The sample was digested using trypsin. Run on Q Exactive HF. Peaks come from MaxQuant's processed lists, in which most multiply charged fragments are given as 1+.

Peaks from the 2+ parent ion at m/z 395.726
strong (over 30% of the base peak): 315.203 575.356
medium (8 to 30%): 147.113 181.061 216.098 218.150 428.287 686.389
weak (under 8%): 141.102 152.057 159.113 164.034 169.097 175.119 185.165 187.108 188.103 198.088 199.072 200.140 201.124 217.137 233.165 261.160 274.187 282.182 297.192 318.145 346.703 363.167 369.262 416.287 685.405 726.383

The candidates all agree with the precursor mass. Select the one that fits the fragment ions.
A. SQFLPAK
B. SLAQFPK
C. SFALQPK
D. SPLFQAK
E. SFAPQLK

Candidate A.

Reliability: almost certain, 99%
What each peak is: {"internal PA-CO": 141.102, "y1": 147.113, "internal PA": 169.097, "a2": 188.103, "b2-H2O": 198.088, "b2-NH3": 199.072, "y2-H2O": 200.140, "y2-NH3": 201.124, "b2": 216.098, "y2": 218.150, "internal FL-CO": 233.165, "internal FL": 261.160, "internal LPA": 282.182, "y3-H2O": 297.192, "y3": 315.203, "b3": 363.167, "y4": 428.287, "y5": 575.356, "y6-NH3": 686.389}